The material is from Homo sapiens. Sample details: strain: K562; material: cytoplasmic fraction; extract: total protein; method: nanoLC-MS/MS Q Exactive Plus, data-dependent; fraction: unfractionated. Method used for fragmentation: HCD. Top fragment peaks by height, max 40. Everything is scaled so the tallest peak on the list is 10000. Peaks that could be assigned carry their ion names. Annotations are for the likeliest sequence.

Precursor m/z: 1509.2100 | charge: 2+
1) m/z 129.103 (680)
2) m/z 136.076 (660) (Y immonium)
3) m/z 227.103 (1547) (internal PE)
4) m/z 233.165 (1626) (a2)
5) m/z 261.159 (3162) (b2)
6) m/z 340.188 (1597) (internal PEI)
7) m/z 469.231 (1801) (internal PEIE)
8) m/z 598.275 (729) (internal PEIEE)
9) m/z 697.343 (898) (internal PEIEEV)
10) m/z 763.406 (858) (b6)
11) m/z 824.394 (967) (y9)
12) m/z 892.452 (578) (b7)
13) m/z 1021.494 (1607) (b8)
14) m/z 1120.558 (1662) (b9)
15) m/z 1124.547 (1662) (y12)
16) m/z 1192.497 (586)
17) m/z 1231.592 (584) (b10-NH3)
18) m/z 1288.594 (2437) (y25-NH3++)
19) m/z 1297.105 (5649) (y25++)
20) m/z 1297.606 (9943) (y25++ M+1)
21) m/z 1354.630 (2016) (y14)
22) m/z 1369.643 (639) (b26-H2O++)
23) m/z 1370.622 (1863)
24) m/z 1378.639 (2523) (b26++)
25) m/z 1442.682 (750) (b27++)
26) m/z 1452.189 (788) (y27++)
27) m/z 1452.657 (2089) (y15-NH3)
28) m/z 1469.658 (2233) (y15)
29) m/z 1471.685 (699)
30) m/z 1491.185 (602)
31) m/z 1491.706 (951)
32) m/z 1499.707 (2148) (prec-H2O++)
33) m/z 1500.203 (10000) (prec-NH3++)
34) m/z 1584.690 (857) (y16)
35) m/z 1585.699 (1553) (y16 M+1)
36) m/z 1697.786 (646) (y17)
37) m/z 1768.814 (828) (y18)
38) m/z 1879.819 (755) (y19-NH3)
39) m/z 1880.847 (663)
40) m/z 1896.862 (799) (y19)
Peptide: IFYPEIEEVQALDDTERGSGGFGSTGKN via the M+1 peak 90%
PTMs: none
Chemical formula: C131H198N34O48
Bonds covered: 16 of 27
From protein: Deoxyuridine 5'-triphosphate nucleotidohydrolase, mitochondrial (DUT, P33316)
Protein positions: 225-252